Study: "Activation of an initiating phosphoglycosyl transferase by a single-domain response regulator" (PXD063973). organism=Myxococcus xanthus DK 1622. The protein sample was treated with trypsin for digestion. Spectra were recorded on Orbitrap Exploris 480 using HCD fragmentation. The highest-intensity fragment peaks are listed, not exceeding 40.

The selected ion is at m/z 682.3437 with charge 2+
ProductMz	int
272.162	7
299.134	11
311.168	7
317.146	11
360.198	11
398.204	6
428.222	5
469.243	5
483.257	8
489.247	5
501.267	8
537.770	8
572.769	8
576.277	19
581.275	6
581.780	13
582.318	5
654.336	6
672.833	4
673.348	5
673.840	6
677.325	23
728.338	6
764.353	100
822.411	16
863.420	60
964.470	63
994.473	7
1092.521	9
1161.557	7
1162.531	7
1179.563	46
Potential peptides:
1) AISQTVSTSEGGAR, confident
Modified residues: none
Chemical formula: C54H94N18O23
Precursor mass error: -0.8 ppm
Matched intensity: 86%
Cleavages seen: 9 of 13
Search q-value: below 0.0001
Order not fixed by the main ion series: A1-I2, G11-R14
Annotated peaks:
360.198 y(4)
489.247 y(5)
576.277 y(6)
677.325 y(7)
764.353 y(8)
863.420 y(9)
964.470 y(10)
1092.521 y(11)
1179.563 y(12)
272.162 b(3)
501.267 b(5)
537.770 y(11)-H2O 2+
1161.557 y(12)-H2O
1162.531 y(12)-NH3
581.275 y(12)-H2O 2+
581.780 y(12)-NH3 2+
483.257 b(5)-H2O
582.318 b(6)-H2O
673.348 precursor-H2O 2+
673.840 precursor-NH3 2+
299.134 int SQT-H2O
317.146 int SQT